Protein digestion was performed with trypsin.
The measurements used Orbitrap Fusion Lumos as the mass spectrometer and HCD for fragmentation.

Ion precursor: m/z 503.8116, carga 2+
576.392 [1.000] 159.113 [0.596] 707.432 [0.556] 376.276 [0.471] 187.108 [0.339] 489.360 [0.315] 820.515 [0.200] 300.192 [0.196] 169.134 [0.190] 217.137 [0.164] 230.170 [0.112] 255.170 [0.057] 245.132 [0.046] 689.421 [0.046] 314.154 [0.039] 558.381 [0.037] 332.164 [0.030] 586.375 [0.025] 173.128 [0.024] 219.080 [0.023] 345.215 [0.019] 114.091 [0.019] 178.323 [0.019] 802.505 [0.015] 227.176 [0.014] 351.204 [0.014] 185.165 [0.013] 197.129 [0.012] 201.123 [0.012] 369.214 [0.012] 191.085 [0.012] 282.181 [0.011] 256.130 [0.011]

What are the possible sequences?
SVLMSLK[TMT6plex]
Posterior probability: 99%

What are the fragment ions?
a2	159.113
internal SL-CO	173.128
b2	187.108
internal MS-CO	191.085
internal SL	201.123
internal LM-CO	217.137
internal MS	219.080
whole tag	230.170
internal LM	245.132
b3-H2O	282.181
b3	300.192
internal LMS-H2O	314.154
internal LMS	332.164
y4-H2O 2+	345.215
y1	376.276
y2	489.360
y3-H2O	558.381
y3	576.392
y4-H2O	689.421
y4	707.432
y5-H2O	802.505
y5	820.515

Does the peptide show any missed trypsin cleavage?
Missed cleavages: none.

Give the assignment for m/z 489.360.
For m/z 489.360, the assignment is y2: the last 2 residues (LK), charge 1+.

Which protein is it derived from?
Clathrin light chain B (CLTB, P09497), residues 217 to 223.